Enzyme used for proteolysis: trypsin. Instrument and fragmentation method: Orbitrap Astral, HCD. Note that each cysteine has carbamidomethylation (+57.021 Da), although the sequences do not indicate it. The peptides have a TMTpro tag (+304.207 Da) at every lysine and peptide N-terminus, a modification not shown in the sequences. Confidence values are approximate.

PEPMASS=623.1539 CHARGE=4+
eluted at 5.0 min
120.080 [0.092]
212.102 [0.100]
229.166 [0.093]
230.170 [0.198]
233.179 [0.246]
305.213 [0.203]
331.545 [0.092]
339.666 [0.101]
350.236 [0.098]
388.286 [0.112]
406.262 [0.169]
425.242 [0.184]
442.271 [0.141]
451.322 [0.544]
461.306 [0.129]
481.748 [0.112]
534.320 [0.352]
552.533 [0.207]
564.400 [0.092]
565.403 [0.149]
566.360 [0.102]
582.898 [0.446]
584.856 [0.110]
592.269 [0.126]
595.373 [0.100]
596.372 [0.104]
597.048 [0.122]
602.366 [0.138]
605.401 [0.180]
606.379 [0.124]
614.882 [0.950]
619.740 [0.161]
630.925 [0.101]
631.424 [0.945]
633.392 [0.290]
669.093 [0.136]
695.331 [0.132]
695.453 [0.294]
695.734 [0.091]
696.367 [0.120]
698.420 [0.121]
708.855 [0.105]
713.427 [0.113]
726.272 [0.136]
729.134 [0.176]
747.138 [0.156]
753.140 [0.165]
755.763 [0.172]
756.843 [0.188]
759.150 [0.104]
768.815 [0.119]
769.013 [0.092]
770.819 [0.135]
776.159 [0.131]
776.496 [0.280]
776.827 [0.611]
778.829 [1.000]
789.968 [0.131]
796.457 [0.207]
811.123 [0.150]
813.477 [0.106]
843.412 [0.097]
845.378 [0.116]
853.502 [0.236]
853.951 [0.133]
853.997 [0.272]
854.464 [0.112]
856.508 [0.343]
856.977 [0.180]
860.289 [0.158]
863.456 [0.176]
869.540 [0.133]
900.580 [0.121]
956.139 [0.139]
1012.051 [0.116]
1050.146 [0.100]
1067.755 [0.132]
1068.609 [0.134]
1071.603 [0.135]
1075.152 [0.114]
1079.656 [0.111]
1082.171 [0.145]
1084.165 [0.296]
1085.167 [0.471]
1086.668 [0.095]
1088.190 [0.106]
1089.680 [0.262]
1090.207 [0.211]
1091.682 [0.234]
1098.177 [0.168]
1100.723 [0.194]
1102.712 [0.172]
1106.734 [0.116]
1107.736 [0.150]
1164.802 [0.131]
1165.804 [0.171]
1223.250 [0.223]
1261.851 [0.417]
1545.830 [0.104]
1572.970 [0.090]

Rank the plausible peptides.
TQVYKPPALKK
Posterior probability: 0.99
Alternatives: none

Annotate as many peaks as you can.
451.322 is y1, 1067.755 is y4, 1164.802 is y5, 582.898 is y5^2, 1261.851 is y6, 631.424 is y6^2, 619.740 is y8^3, 695.453 is y10^3, 406.262 is b1, 534.320 is b2, 633.392 is b3, 796.457 is b4, 614.882 is b5^2, 606.379 is b5-NH3^2, 605.401 is a3, 305.213 is cleaved tag, 1165.804 is y5 M+1

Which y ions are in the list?
y1, y4, y5, y6, y8 and y10.

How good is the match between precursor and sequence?
m/z calculated: 623.1545. Resulting error: -0.9 ppm.

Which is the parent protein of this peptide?
Zinc finger C2HC domain-containing protein 1A (ZC2HC1A, Q96GY0), residues 166 to 176.

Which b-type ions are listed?
b1, b2, b3, b4 and b5.